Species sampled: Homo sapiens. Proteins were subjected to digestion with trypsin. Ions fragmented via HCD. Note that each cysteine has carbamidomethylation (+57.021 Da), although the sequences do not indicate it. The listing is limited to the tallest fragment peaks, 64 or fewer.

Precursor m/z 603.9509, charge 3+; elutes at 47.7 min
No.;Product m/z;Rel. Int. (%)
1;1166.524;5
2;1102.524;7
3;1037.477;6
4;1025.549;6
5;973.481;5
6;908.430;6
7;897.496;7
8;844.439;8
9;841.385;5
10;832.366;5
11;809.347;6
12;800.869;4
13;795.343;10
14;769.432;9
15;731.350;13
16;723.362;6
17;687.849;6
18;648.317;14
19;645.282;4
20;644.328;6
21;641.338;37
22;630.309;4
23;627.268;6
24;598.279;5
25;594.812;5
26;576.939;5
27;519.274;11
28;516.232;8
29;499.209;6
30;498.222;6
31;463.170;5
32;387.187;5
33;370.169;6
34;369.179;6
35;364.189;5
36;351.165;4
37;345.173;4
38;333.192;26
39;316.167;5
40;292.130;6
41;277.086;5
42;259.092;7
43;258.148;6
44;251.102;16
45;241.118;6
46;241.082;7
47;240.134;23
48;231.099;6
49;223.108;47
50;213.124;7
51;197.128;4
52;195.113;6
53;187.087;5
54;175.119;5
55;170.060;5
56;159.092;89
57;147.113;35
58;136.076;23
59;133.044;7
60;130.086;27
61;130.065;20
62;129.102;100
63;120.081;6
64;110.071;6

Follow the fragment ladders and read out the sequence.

Since the precursor at m/z 603.9509 has charge 3+, its neutral mass is 1808.831 Da.

y ladder, starting at 19.018 for water plus a proton, read from the C-terminus:
y1 147.113: +128.095 = K
y2 333.192: +186.079 = W
y3 519.274: +186.082 = W
y4 648.317: +129.043 = E
y5 795.343: +147.026 = M(+15.99)
y6 908.430: +113.087 = L/I
y7 1037.477: +129.047 = E
y8 1166.524: +129.047 = E
Taking the last y ion from MH+ leaves 643.31 = a gap of unknown composition

Reading from the N-terminal end, the b series starts at a proton (1.007):
b2 258.148: +257.141 = a gap consistent with E + K, or R + T
b3 387.187: +129.039 = E
b4 516.232: +129.045 = E
b5 644.328: +128.096 = K

That gives [257.141 Da]EEKEELM[Oxidation]EWWK; these steps do not settle the rest. Read L as L or I.

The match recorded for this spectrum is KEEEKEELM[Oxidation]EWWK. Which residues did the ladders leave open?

257.141 = KE (calculated 257.138)
The whole peptide comes to 1808.829 Da, against 1808.831 measured.

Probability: 99%
Marked peaks:
y1-H2O: 129.102
y1-NH3: 130.086
y1: 147.113
imm W: 159.092
internal EE-CO: 231.099
b2-H2O: 240.134
internal EE-H2O: 241.082
b2-NH3: 241.118
b2: 258.148
internal EE: 259.092
internal M[Oxidation]E: 277.086
y2-NH3: 316.167
y2: 333.192
b3-H2O: 369.179
b3: 387.187
b4-H2O: 498.222
b4-NH3: 499.209
b4: 516.232
y3: 519.274
p-NH3+++: 598.279
y4-H2O: 630.309
b5: 644.328
y4: 648.317
y5-CH4SO: 731.350
y5: 795.343
b12++: 832.366
y12++: 841.385
y6-CH4SO: 844.439
y6: 908.430
y7-CH4SO: 973.481
y7: 1037.477
y8-CH4SO: 1102.524
y8: 1166.524